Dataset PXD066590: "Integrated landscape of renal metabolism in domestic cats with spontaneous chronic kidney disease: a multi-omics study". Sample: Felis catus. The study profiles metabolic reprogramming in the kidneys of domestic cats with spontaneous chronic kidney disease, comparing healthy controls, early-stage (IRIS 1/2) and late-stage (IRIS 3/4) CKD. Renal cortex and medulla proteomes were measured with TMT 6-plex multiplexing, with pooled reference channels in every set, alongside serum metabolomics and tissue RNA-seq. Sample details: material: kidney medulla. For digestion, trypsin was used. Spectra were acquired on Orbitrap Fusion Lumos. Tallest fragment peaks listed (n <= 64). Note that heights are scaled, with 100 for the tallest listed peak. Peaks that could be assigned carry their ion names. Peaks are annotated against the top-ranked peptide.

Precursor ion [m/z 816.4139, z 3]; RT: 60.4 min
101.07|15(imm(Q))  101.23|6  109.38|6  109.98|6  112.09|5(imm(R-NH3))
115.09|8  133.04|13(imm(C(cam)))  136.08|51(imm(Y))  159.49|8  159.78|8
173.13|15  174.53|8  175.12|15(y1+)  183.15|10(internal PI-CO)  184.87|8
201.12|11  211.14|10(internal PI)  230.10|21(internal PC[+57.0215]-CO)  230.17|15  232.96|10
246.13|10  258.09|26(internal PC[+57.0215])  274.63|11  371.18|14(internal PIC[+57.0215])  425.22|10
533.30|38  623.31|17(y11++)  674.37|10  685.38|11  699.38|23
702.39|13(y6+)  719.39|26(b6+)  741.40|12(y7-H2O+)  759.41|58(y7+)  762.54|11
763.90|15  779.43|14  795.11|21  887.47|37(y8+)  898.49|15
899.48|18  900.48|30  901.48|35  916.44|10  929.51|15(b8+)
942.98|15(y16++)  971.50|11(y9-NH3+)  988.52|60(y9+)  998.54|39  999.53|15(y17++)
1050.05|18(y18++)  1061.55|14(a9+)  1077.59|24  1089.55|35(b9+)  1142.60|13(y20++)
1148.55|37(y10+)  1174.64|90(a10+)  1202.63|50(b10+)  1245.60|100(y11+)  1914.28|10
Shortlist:
  YGQTLRPIC[+57.0215]LPC[+57.0215]TQGTNQALR	0.99
Modifications: carbamidomethylation on C9 and carbamidomethylation on C12
Molecular formula: C103H171N33O32S2
Bond coverage: 14 of 20
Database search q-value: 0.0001
Protein's organism: Felis catus
Order taken from the database: G2-Q3, P7-I8, T16-L20